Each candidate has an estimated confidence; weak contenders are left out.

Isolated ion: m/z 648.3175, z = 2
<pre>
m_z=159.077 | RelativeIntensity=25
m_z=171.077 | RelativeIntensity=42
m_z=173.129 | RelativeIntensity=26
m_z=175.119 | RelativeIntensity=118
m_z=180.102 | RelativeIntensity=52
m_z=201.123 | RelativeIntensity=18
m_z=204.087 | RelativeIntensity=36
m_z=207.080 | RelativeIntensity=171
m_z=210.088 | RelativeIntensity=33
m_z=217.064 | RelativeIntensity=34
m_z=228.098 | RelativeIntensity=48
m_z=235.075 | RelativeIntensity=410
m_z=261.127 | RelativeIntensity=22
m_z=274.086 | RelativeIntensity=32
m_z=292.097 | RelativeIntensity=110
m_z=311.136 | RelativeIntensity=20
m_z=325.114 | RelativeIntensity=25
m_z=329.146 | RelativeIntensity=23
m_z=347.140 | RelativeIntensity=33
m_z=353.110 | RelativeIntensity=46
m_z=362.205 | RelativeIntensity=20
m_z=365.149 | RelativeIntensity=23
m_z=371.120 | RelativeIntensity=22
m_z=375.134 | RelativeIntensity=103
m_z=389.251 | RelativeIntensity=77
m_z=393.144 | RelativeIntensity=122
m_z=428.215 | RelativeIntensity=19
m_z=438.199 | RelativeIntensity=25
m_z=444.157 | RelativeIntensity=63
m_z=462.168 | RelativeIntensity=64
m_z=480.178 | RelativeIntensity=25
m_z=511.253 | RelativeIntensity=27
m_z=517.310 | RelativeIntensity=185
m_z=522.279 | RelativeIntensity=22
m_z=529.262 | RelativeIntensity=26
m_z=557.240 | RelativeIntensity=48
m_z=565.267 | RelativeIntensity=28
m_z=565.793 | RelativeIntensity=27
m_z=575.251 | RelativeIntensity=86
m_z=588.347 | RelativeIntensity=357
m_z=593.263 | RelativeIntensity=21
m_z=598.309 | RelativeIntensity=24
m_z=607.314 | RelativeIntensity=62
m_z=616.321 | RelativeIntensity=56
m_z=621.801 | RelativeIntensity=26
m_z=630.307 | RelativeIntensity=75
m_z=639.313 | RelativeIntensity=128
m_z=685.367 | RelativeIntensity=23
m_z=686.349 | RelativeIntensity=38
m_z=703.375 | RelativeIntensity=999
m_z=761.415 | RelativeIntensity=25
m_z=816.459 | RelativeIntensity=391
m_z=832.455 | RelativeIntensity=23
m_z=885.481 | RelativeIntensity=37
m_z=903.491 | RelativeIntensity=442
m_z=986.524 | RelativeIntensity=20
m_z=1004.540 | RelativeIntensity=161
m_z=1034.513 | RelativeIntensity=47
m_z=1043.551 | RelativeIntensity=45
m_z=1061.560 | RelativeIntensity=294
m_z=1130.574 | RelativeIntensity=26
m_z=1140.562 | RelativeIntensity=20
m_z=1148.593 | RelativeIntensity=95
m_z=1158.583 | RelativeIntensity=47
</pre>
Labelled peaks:
- 175.12: y1
- 389.25: y2
- 517.31: y3
- 588.35: y4
- 703.38: y5
- 816.46: y6
- 903.49: y7
- 1004.54: y8
- 1061.56: y9
- 1148.59: y10
- 235.08: b2
- 292.10: b3
- 393.14: b4
- 480.18: b5
- 593.26: b6
- 685.37: y5-18
- 686.35: y5-17
- 885.48: y7-18
- 986.52: y8-18
- 1043.55: y9-18
- 522.28: y9-18^2
- 1130.57: y10-18
- 565.79: y10-18^2
- 171.08: b2-64
- 217.06: b2-18
- 228.10: b3-64
- 274.09: b3-18
- 329.15: b4-64
- 375.13: b4-18
- 462.17: b5-18
- 529.26: b6-64
- 575.25: b6-18
- 207.08: a2
- 365.15: a4
- 565.27: a6
- 616.32: precursor-64^2
- 639.31: precursor-18^2
- 159.08: GT internal
- 173.13: SL-28 internal
- 201.12: SL internal
- 428.22: LDAQ internal
Call: M[Oxidation]SGTSLDAQK[hydroxyisobutyryl]R
ID confidence: 90%
PTMs: oxidation on M1 and hydroxyisobutyrylation on K10
Formula: C51H90N16O21S
Mass error: +1.3 ppm
Backbone bonds with an ion: 10 of 10
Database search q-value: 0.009
Precursor neutral mass: 1294.620 Da

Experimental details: Sample details: organism: Botrytis cinerea; strain: B05.10; material: mycelium; genotype: wild type; medium: YEPD; extract: anti-lactyllysine enriched tryptic peptides. Digestion protease: trypsin. Instrument and fragmentation method: Q Exactive HF, HCD.